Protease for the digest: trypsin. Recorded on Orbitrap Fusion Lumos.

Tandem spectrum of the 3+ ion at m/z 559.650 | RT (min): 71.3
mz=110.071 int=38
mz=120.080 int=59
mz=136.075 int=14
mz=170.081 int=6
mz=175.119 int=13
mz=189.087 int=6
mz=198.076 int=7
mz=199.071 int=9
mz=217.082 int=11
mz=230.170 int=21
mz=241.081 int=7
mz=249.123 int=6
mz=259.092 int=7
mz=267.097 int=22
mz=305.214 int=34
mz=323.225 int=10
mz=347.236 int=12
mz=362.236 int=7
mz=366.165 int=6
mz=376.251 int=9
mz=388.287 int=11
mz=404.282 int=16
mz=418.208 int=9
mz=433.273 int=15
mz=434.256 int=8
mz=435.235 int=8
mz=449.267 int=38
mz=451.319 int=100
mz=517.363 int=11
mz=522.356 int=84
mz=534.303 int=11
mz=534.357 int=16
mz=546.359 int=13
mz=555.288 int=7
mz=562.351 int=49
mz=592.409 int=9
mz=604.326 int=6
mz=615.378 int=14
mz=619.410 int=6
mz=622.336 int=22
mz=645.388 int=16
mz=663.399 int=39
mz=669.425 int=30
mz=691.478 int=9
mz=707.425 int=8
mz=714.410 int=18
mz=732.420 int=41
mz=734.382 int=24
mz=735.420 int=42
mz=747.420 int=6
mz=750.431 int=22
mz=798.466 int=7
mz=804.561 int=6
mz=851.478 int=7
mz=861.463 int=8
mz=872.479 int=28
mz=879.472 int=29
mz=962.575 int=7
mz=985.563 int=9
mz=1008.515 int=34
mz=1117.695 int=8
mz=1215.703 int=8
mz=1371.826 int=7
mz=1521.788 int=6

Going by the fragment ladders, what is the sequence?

At charge 3+, a precursor m/z of 559.650 gives a neutral mass of 1675.928 Da.

y-ion series, C-terminus onward, starting at 19.018 (water plus a proton):
y1 451.319: +432.301 = K(+304.21)
y2 522.356: +71.037 = A
y3 669.425: +147.069 = F
y4 798.466: +129.041 = E
Whole peptide (MH+) minus the last y ion: 878.47 = a gap of unknown composition

Start at 1.007 (a proton) and follow the b series from the N-terminus:
b1 362.236: +361.229 = G with the terminal +304.21
b2 449.267: +87.031 = S
b3 562.351: +113.084 = L/I
b4 663.399: +101.048 = T
b5 750.431: +87.032 = S
b6 879.472: +129.041 = E
b7 1008.515: +129.043 = E
Step from the final b ion to the whole peptide (MH+ - H2O): 650.41 = a gap of unknown composition

Peptide matched to the spectrum: [+304.2071]-GSLTSEEFAK[+304.2071], computed mass 1675.928 Da. Telling L from I takes more than these masses.

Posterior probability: 99%
Fragment annotation: y1 451.319, y2 522.356, Imm-F 120.080, b3 562.351, b5-H2O 732.420, b4 663.399, b2 449.267, b7 1008.515, tag ion 305.214, y3 669.425, b6 879.472, b5 750.431, b4-H2O 645.388, a3 534.357, SE internal 217.082, SE-H2O internal 199.071, b6-H2O 861.463, a6 851.478, EE-H2O internal 241.081, y4 798.466, EE internal 259.092, b1 362.236, TS internal 189.087